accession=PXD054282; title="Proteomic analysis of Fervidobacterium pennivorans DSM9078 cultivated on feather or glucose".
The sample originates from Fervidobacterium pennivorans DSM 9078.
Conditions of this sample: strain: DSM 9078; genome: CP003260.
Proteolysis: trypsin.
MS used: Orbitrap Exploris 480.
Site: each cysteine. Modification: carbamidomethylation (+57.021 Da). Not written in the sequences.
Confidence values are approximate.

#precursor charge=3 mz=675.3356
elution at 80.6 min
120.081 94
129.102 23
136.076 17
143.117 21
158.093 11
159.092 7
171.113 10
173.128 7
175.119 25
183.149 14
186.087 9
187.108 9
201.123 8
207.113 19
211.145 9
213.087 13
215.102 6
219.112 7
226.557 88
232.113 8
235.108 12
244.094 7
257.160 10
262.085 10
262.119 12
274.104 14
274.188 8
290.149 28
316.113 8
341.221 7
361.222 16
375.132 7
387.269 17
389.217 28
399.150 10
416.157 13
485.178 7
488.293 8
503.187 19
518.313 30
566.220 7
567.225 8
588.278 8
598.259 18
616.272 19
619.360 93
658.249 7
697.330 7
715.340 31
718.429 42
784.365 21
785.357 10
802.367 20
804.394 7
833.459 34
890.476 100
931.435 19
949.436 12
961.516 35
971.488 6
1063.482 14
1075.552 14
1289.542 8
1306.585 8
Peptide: YDHSIVSFNAGDVTMIVR - secure
Elemental formula: C89H138N24O28S
Monoisotopic mass: 2022.9833 Da
Error: +0.8 ppm
Share of listed intensity explained: 69%
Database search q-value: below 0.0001
Precursor neutral mass: 2022.985 Da
Order taken from the database: Y1-H3
Annotated peaks:
120.081 94 = immonium F
129.102 23 = ?
136.076 17 = immonium Y
143.117 21 = ?
158.093 11 = y1-NH3
159.092 7 = ?
171.113 10 = ?
173.128 7 = SI-CO internal
175.119 25 = y1
183.149 14 = ?
186.087 9 = NA internal
187.108 9 = VS internal
201.123 8 = SI internal
207.113 19 = SF-CO internal
211.145 9 = ?
213.087 13 = ?
215.102 6 = DV internal
219.112 7 = ?
226.557 88 = ?
232.113 8 = ?
235.108 12 = SF internal
244.094 7 = AGD internal
257.160 10 = y2-NH3
262.085 10 = ?
262.119 12 = FN internal
274.104 14 = ?
274.188 8 = y2
290.149 28 = ?
316.113 8 = ?
341.221 7 = ?
361.222 16 = ?
375.132 7 = ?
387.269 17 = y3
389.217 28 = ?
399.150 10 = ?
416.157 13 = b3
485.178 7 = b4-H2O
488.293 8 = ?
503.187 19 = b4
518.313 30 = y4
566.220 7 = ?
567.225 8 = ?
588.278 8 = a5
598.259 18 = b5-H2O
616.272 19 = b5
619.360 93 = y5
658.249 7 = ?
697.330 7 = b6-H2O
715.340 31 = b6
718.429 42 = y6
784.365 21 = b7-H2O
785.357 10 = ?
802.367 20 = b7
804.394 7 = ?
833.459 34 = y7
890.476 100 = y8
931.435 19 = b8-H2O
949.436 12 = b8
961.516 35 = y9
971.488 6 = ?
1063.482 14 = b9
1075.552 14 = y10
1289.542 8 = b12-NH3
1306.585 8 = b12